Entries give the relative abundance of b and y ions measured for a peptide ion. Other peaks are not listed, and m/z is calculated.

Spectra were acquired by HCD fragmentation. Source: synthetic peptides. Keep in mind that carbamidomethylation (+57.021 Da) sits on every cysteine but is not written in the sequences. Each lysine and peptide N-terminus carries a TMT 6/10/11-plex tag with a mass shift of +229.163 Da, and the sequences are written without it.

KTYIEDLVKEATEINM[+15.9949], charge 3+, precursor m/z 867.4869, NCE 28
1161.182 (rel. 100) b14²⁺
280.096 (rel. 83) y2
1104.640 (rel. 72) b13²⁺
989.595 (rel. 40) b11²⁺
889.555 (rel. 39) b9²⁺
604.850 (rel. 36) b6²⁺
710.926 (rel. 30) b8²⁺
166.053 (rel. 29) y1
1218.204 (rel. 27) b15²⁺
393.180 (rel. 26) y3
661.392 (rel. 26) b7²⁺
1040.119 (rel. 26) b12²⁺
954.076 (rel. 23) b10²⁺
623.271 (rel. 12) y5
482.815 (rel. 8) b4²⁺
547.337 (rel. 8) b5²⁺
1180.608 (rel. 8) y8
823.350 (rel. 6) y7
426.273 (rel. 4) b3²⁺
522.223 (rel. 4) y4
1392.761 (rel. 4) y10
587.428 (rel. 3) b1

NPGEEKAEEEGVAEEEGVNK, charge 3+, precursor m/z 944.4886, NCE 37
344.213 (rel. 100) b1
490.319 (rel. 48) y2
646.409 (rel. 41) y4
814.912 (rel. 37) b11²⁺
376.276 (rel. 32) y1
864.446 (rel. 26) b12²⁺
786.401 (rel. 25) b10²⁺
657.359 (rel. 24) b8²⁺
721.880 (rel. 22) b9²⁺
1244.626 (rel. 21) y19²⁺
1104.573 (rel. 20) y8
775.451 (rel. 19) y5
904.494 (rel. 18) y6
899.965 (rel. 16) b13²⁺
964.486 (rel. 14) b14²⁺
557.319 (rel. 12) b6²⁺
1033.536 (rel. 11) y7
589.387 (rel. 10) y3
592.837 (rel. 10) b7²⁺
627.330 (rel. 10) b4
1029.007 (rel. 10) b15²⁺
1260.663 (rel. 9) y10
756.373 (rel. 8) b5
1093.529 (rel. 7) b16²⁺
1122.039 (rel. 7) b17²⁺
1228.595 (rel. 6) b19²⁺
441.266 (rel. 4) b2
498.287 (rel. 4) b3
1167.589 (rel. 4) y17²⁺
1389.706 (rel. 4) y11
1038.547 (rel. 3) y15²⁺
1171.574 (rel. 3) b18²⁺
1203.642 (rel. 3) y9
1518.749 (rel. 3) y12
1103.068 (rel. 2) y16²⁺
1196.100 (rel. 2) y18²⁺
1184.668 (rel. 1) b7
1313.710 (rel. 1) b8

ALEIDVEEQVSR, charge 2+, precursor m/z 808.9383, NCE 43
771.445 (rel. 100) b5
301.207 (rel. 87) b1
543.334 (rel. 67) b3
846.432 (rel. 64) y7
175.119 (rel. 46) y1
414.291 (rel. 38) b2
489.278 (rel. 33) y4
870.513 (rel. 28) b6
618.321 (rel. 26) y5
999.556 (rel. 20) b7
262.151 (rel. 16) y2
1074.543 (rel. 16) y9
656.418 (rel. 15) b4
1128.599 (rel. 12) b8
361.219 (rel. 10) y3
1203.585 (rel. 9) y10
961.458 (rel. 8) y8
1316.669 (rel. 8) y11
747.363 (rel. 7) y6

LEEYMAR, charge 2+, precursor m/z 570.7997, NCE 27
175.119 (rel. 100) y1
601.339 (rel. 48) b3
540.260 (rel. 36) y4
343.254 (rel. 27) b1
764.403 (rel. 27) b4
895.443 (rel. 26) b5
472.297 (rel. 24) b2
966.480 (rel. 22) b6
669.302 (rel. 14) y5
798.345 (rel. 11) y6
246.156 (rel. 6) y2
377.197 (rel. 3) y3

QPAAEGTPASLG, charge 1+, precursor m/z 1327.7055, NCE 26
884.468 (rel. 100) b7
726.398 (rel. 35) b5
1252.673 (rel. 30) b11
970.484 (rel. 28) y11
597.356 (rel. 18) b4
358.229 (rel. 17) b1
1139.589 (rel. 17) b10
1052.557 (rel. 16) b9
526.319 (rel. 12) b3
783.420 (rel. 12) b6
444.245 (rel. 8) y5

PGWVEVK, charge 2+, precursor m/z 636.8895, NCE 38
376.276 (rel. 100) y1
475.344 (rel. 68) y2
604.387 (rel. 61) y3
570.324 (rel. 56) b3
384.244 (rel. 53) b2
798.435 (rel. 41) b5
703.455 (rel. 40) y4
669.392 (rel. 33) b4
897.503 (rel. 16) b6
889.534 (rel. 12) y5
946.556 (rel. 12) y6
327.223 (rel. 4) b1

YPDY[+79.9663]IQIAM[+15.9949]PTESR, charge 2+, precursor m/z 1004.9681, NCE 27
393.234 (rel. 100) b1
605.313 (rel. 34) b3
589.294 (rel. 27) y5
1616.703 (rel. 26) y13
262.151 (rel. 19) y2
807.367 (rel. 12) y7
1273.607 (rel. 11) b8
1404.623 (rel. 10) y11
1202.570 (rel. 9) b7
1420.642 (rel. 9) b9
175.119 (rel. 7) y1
808.855 (rel. 7) y13²⁺
736.329 (rel. 6) y6
1089.486 (rel. 6) b6
961.427 (rel. 5) b5
920.451 (rel. 4) y8
391.194 (rel. 3) y3
848.343 (rel. 3) b4
1048.509 (rel. 3) y9
490.286 (rel. 1) b2
1618.743 (rel. 1) b11

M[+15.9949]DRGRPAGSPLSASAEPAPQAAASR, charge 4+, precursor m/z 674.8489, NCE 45
700.374 (rel. 100) y7
868.464 (rel. 79) y9
475.262 (rel. 56) y5
603.321 (rel. 37) y6
350.690 (rel. 29) y7²⁺
771.411 (rel. 25) y8
175.119 (rel. 24) y1
404.225 (rel. 21) y4
490.928 (rel. 10) b12³⁺
805.910 (rel. 9) y17²⁺
262.151 (rel. 7) y2
333.188 (rel. 7) y3
514.607 (rel. 7) b13³⁺
461.917 (rel. 6) b11³⁺
850.441 (rel. 6) b15²⁺
587.303 (rel. 5) b9²⁺
735.888 (rel. 5) b12²⁺
492.233 (rel. 4) b2
666.341 (rel. 4) b18³⁺
814.922 (rel. 4) b14²⁺
861.456 (rel. 4) b5
914.962 (rel. 4) b16²⁺
997.506 (rel. 4) y10
391.871 (rel. 3) b9³⁺
424.222 (rel. 3) b10³⁺
648.334 (rel. 3) b3
692.372 (rel. 3) b11²⁺
762.394 (rel. 3) y16²⁺
1068.543 (rel. 3) y11
386.209 (rel. 2) y8²⁺
543.617 (rel. 2) b14³⁺
567.296 (rel. 2) b15³⁺

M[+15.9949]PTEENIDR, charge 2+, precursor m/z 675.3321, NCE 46
175.119 (rel. 100) y1
973.458 (rel. 27) y8
517.273 (rel. 21) y4
646.315 (rel. 14) y5
775.358 (rel. 14) y6
377.206 (rel. 9) b1
290.146 (rel. 8) y2
876.406 (rel. 6) y7
403.230 (rel. 5) y3
704.349 (rel. 2) b4
833.391 (rel. 2) b5
947.434 (rel. 1) b6

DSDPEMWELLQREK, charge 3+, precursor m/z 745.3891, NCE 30
844.456 (rel. 100) y11²⁺
547.256 (rel. 74) b3
345.197 (rel. 22) b1
376.276 (rel. 22) y1
508.327 (rel. 22) y6²⁺
731.408 (rel. 18) y9²⁺
904.392 (rel. 12) b6
773.352 (rel. 11) b5
505.318 (rel. 10) y2
945.485 (rel. 8) y13²⁺
1219.514 (rel. 8) b8
432.229 (rel. 4) b2
665.888 (rel. 4) y8²⁺
865.424 (rel. 4) b12²⁺
929.946 (rel. 4) b13²⁺
1144.689 (rel. 3) y7

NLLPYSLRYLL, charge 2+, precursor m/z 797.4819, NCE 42
344.213 (rel. 100) b1
570.381 (rel. 95) b3
457.297 (rel. 92) b2
1024.583 (rel. 54) y8
1137.667 (rel. 17) y9
593.861 (rel. 14) b8²⁺
830.497 (rel. 14) b5
917.529 (rel. 12) b6
1250.751 (rel. 8) y10
245.186 (rel. 6) y2
564.350 (rel. 6) y4
677.434 (rel. 5) y5
1030.613 (rel. 5) b7
927.530 (rel. 4) y7
675.393 (rel. 3) b9²⁺
132.102 (rel. 2) y1

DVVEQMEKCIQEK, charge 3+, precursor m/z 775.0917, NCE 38
345.197 (rel. 100) b1
376.276 (rel. 59) y1
444.266 (rel. 49) b2
543.334 (rel. 32) b3
672.377 (rel. 24) b4
800.435 (rel. 19) b5
633.377 (rel. 18) y3
505.318 (rel. 17) y2
906.492 (rel. 14) y5
632.378 (rel. 12) y6²⁺
746.461 (rel. 10) y4
931.476 (rel. 10) b6
789.407 (rel. 9) b9²⁺
709.392 (rel. 7) b8²⁺
1060.518 (rel. 7) b7
909.978 (rel. 6) b11²⁺
1392.792 (rel. 5) y7
762.420 (rel. 4) y8²⁺
826.449 (rel. 4) y9²⁺
845.949 (rel. 4) b10²⁺
890.971 (rel. 4) y10²⁺
974.500 (rel. 4) b12²⁺
696.900 (rel. 3) y7²⁺
940.505 (rel. 3) y11²⁺
990.039 (rel. 3) y12²⁺

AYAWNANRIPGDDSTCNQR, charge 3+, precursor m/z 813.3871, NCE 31
779.902 (rel. 100) b12²⁺
837.415 (rel. 88) b13²⁺
1149.459 (rel. 78) y10
765.331 (rel. 73) y6
880.358 (rel. 67) y7
588.809 (rel. 65) b8²⁺
645.351 (rel. 43) b9²⁺
1069.477 (rel. 32) y18²⁺
175.119 (rel. 28) y1
1132.521 (rel. 26) b18²⁺
575.233 (rel. 22) y10²⁺
535.308 (rel. 20) b3
987.945 (rel. 20) y17²⁺
301.207 (rel. 17) b1
1262.543 (rel. 16) y11
835.430 (rel. 15) b5
721.387 (rel. 13) b4
464.271 (rel. 12) b2
906.467 (rel. 12) b6
952.427 (rel. 12) y16²⁺
1011.470 (rel. 12) b16²⁺
1068.492 (rel. 12) b17²⁺
931.455 (rel. 11) b15²⁺
880.931 (rel. 10) b14²⁺
722.388 (rel. 6) b11²⁺
802.366 (rel. 6) y14²⁺
1020.510 (rel. 6) b7
303.178 (rel. 5) y2
859.387 (rel. 5) y15²⁺
1052.406 (rel. 5) y9
709.826 (rel. 4) y12²⁺